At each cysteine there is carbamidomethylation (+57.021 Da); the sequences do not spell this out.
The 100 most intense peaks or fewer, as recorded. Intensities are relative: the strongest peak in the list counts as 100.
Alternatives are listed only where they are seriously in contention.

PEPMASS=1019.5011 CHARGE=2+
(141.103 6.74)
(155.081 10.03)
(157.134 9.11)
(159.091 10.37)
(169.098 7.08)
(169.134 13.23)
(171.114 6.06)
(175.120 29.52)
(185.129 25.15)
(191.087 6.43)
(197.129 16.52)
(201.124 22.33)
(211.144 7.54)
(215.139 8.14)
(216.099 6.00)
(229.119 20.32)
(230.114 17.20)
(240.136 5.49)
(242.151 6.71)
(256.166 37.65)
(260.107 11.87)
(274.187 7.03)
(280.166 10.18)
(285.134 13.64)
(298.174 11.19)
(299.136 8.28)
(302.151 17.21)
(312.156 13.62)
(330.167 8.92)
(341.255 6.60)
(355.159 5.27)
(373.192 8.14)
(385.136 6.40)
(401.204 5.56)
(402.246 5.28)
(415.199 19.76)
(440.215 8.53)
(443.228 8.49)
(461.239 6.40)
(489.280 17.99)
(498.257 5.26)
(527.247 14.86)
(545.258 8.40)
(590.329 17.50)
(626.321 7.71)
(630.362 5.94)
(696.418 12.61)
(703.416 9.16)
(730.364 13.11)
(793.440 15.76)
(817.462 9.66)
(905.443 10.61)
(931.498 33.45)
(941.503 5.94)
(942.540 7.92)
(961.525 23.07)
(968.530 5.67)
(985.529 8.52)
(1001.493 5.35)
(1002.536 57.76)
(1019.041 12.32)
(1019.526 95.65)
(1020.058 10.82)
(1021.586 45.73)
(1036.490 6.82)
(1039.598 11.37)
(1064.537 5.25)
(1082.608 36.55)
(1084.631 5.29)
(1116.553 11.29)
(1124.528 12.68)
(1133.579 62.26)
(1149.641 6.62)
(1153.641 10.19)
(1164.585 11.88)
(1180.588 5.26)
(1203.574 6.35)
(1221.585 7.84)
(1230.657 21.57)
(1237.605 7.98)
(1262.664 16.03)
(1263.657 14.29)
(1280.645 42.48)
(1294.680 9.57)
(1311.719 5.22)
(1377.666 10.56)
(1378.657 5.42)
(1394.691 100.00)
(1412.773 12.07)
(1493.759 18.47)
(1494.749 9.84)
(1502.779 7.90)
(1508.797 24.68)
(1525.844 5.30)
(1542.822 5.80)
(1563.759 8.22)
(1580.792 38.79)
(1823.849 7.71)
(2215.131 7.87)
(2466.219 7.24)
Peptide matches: {"DLTQSVNFMANNLTSQVR": "confident"}
PTMs: none | Precursor mass error: -3.6 ppm | Cleavages seen: 16 of 17 | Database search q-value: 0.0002 | Taxon: Streptomyces rimosus | Observed mass: 2036.988 Da
Fragment annotation: y12 (1394.691), y10 (1133.579), y9 (1002.536), y11 (1280.645), y14 (1580.792), y8 (931.498), y1 (175.120), a2 (201.124), b2 (229.119), y13 (1493.759), y4 (489.280), y5 (590.329), int. TQ (230.114), int. LT-H2O (197.129), b5-H2O (527.247), b3-H2O (312.156), y10-NH3 (1116.553), b8 (905.443), y12-NH3 (1377.666), y7 (817.462), y6 (703.416), b3 (330.167), b4-H2O (440.215), int. NNLT (443.228), b5 (545.258), y14-NH3 (1563.759), int. LT (215.139), b6-H2O (626.321), y2 (274.187), b9 (1036.490), int. QS (216.099), y3 (402.246)

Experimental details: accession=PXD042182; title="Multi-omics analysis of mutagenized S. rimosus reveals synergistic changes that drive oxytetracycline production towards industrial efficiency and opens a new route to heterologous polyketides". In terms of species, the sample is from Streptomyces rimosus subsp. rimosus. The sample: material: cells. Proteins were digested with trypsin. MS/MS acquired on Q Exactive HF. Fragments with a clear isotope pattern were recalculated as singly charged ions.